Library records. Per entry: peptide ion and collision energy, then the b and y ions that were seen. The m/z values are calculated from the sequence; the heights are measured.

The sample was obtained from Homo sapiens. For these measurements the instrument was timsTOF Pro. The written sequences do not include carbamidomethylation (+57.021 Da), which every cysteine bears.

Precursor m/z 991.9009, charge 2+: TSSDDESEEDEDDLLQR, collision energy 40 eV
1003.469;999[y8] 1454.456;759[b13] 416.262;674[y3] 506.173;638[b5] 1132.512;626[y9] 980.333;590[b9]
635.216;578[b6] 888.442;518[y7] 851.290;301[b8] 1261.554;277[y10] 529.346;265[y4] 644.373;253[y5]
722.247;253[b7] 1592.656;132[y13] 759.400;120[y6] 1095.360;120[b10]

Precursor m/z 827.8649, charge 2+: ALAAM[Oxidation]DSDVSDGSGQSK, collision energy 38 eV
765.337;999[y8] 256.166;751[b3] 979.433;723[y10] 890.392;675[b9] 791.324;586[b8] 1066.465;469[y11]
589.265;441[b6] 419.225;407[y4] 234.145;400[y2] 864.406;365[y9] 327.203;338[b4] 563.278;324[y6]
678.305;317[y7] 506.257;310[y5] 1328.527;296[y13] 1181.492;289[y12] 474.238;276[b5] 1470.601;234[y15]
1399.564;193[y14] 977.424;186[b10] 676.297;138[b7]

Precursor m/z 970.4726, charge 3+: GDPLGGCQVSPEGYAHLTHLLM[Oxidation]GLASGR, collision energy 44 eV
440.214;999[b5] 969.996;671[y18^2+] 497.235;583[b6] 921.470;567[y17^2+] 856.949;559[y16^2+] 1264.113;488[y24^2+]
1063.047;464[y20^2+] 920.420;456[b18^2+] 1013.512;456[y19^2+] 884.393;424[b9] 642.858;416[y12^2+] 270.108;400[b3]
1207.091;400[y22^2+] 657.266;376[b7] 971.425;352[b10] 707.350;328[y7] 390.210;304[y4] 383.193;296[b4]
1070.578;288[y10] 1171.625;240[y11] 319.172;192[y3] 820.435;176[y8] 1127.076;176[y21^2+] 1320.655;168[y25^2+]
560.315;96[y6] 785.325;88[b8] 933.519;80[y9] 1235.602;80[y23^2+]

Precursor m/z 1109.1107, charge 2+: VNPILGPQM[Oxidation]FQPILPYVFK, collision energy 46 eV
424.255;999[b4] 653.366;889[y5] 311.171;449[b3] 556.313;364[y4] 976.587;360[y8] 691.414;305[b7]
537.340;292[b5] 294.181;254[y2] 393.250;169[y3] 879.534;165[y7] 966.508;144[b9] 1251.714;144[y10]
766.450;135[y6] 594.361;123[b6] 1241.635;102[b11] 1113.576;47[b10]

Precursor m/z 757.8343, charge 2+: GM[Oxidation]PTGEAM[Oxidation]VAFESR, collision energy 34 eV
708.367;999[y6] 538.262;538[y4] 1310.604;481[y12] 589.229;471[b6] 403.165;461[b4] 205.064;451[b2]
460.186;446[b5] 609.299;435[y5] 262.151;364[y2] 1055.483;318[y9] 302.117;307[b3] 977.407;261[b10]
906.370;256[b9] 926.440;256[y8] 660.266;241[b7] 391.194;230[y3] 1112.504;225[y10] 807.301;220[b8]
855.403;210[y7] 1213.552;184[y11] 1253.518;108[b12] 1124.475;61[b11]

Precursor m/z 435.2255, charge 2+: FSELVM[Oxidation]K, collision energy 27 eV
722.375;999[y6] 294.148;925[y2] 393.217;540[y3] 477.234;500[b4] 235.108;425[b2] 635.343;425[y5]
576.303;378[b5] 364.150;324[b3] 506.301;162[y4]

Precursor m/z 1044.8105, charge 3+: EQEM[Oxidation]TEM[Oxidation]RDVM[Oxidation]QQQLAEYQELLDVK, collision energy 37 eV
998.924;999[b16^2+] 963.406;947[b15^2+] 724.885;693[y12^2+] 1136.583;663[y9] 246.181;656[y2] 788.914;649[y13^2+]
361.208;641[y3] 778.805;634[b12^2+] 714.776;581[b11^2+] 852.944;567[y14^2+] 906.864;544[b14^2+] 1386.612;522[b22^2+]
926.461;477[y15^2+] 1007.541;477[y8] 1373.640;477[y22^2+] 844.477;462[y7] 474.292;440[y4] 975.996;432[y16^2+]
1111.560;425[y18^2+] 1207.620;425[y10] 842.834;380[b13^2+] 387.151;358[b3] 1063.445;358[b17^2+] 1428.544;336[b11]
587.376;320[y5] 911.312;306[b7] 1249.599;306[y20^2+] 534.186;298[b4] 660.856;298[y11^2+] 1300.123;291[y21^2+]
716.419;253[y6] 1493.659;246[b24^2+] 764.277;209[b6] 1320.705;194[y11] 1182.440;186[b9] 534.210;171[b8^2+]
1273.528;89[b20^2+] 1281.509;82[b10] 1067.413;75[b8]

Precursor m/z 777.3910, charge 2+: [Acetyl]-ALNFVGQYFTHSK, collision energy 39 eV
472.251;999[y4] 772.399;937[b7] 910.442;844[y7] 782.383;669[y6] 619.320;556[y5] 644.340;505[b6]
1327.643;402[y11] 1082.531;391[b9] 935.462;330[b8] 1407.669;113[b12]

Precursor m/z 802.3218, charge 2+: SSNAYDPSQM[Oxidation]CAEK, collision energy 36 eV
966.402;999[y8] 347.193;882[y3] 523.215;687[b5] 638.242;609[b6] 289.114;421[b3] 869.349;390[y7]
1244.492;382[y10] 1081.429;375[y9] 360.151;359[b4] 507.223;297[y4] 782.317;297[y6] 1097.420;219[b10]
1315.529;195[y11] 654.259;164[y5] 822.326;78[b8]

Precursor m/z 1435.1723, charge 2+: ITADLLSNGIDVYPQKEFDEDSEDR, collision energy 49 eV
290.146;999[y2] 514.287;879[b5] 750.290;760[y6] 506.221;701[y4] 885.468;552[b9] 1113.579;403[b11]

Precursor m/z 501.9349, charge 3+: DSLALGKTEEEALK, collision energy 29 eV
502.767;999[y9^2+] 458.243;736[b9^2+] 1004.526;702[y9] 460.277;661[y4] 331.234;526[y3] 685.388;466[b7]
915.478;419[b9] 260.197;385[y2] 559.309;371[y10^2+] 500.271;364[b5] 557.293;317[b6] 1117.610;317[y10]
589.319;162[y5]

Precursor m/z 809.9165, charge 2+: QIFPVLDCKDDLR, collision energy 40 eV
288.203;999[y2] 585.340;952[b5] 518.257;734[y4] 242.150;617[b2] 698.424;601[b6] 403.230;546[y3]
806.383;460[y6] 646.352;289[y5] 921.409;289[y7] 1230.615;273[y10] 389.218;250[b3] 1331.630;117[b11]
1133.562;94[y9] 1034.494;86[y8] 1377.683;86[y11]

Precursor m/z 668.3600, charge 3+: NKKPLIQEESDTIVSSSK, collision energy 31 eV
540.806;999[b9^2+] 721.409;479[y7] 584.322;458[b10^2+] 507.277;406[y5] 581.377;401[b5] 620.361;401[y6]
411.763;395[b7^2+] 692.359;395[b12^2+] 836.436;375[y8] 476.285;343[b8^2+] 1052.511;333[y10] 641.836;323[b11^2+]
408.209;302[y4] 321.177;281[y3] 591.280;276[y11^2+] 798.436;270[b14^2+] 694.461;234[b6] 1181.553;224[y11]
822.520;219[b7] 1535.780;156[y14] 1080.605;140[b9] 816.920;130[y15^2+] 923.468;130[y9] 1309.612;120[y12]
880.967;114[y16^2+] 655.310;68[y12^2+] 371.240;57[b3]